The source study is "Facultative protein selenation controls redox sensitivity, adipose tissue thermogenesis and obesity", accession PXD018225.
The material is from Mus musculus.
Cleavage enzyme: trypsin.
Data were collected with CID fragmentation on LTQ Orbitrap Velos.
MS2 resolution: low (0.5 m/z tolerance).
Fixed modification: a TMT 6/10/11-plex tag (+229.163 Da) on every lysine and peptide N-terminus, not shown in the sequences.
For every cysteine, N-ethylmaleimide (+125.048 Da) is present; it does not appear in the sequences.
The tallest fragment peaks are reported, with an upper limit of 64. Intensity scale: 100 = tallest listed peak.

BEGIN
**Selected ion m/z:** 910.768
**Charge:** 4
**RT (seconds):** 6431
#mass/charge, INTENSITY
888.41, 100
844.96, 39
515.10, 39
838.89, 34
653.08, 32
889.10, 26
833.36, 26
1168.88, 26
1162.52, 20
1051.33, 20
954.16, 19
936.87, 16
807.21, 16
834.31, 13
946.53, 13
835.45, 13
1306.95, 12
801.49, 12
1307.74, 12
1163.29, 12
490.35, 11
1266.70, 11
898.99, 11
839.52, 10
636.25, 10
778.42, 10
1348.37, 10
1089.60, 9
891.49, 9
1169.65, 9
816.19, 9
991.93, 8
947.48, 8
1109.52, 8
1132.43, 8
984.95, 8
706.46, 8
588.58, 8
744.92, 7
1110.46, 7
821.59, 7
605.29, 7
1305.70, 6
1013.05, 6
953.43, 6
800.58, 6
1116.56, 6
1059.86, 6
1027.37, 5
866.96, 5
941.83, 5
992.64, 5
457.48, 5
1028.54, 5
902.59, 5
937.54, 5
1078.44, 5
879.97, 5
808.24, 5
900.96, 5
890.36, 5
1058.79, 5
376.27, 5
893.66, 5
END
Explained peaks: y1 = 376.27, y2 = 490.35, y3 = 605.29, y4 = 833.36, y5 = 946.53, y6 = 1109.52, y15++ = 1168.88, y17++ = 1306.95, b3 = 800.58, b4++ = 457.48, b5++ = 515.10, b7++ = 653.08, b12++ = 1058.79, b15+++ = 807.21, b16++ = 1266.70, b16+++ = 844.96, b17+++ = 898.99, b18+++ = 936.87, y4 isotope = 834.31, y5 isotope = 947.48
Top hit: KVNIDFEPFKPINTSLYLCDNK
Probability: 0.99
Molecular formula: C157[13C]16H271N33[15N]4O45S; Theoretical neutral mass: 3639.0194 Da; Intensity explained: 38%; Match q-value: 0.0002; Order taken from the database: K1-N3, F6-E7, P8-I12, N13-S15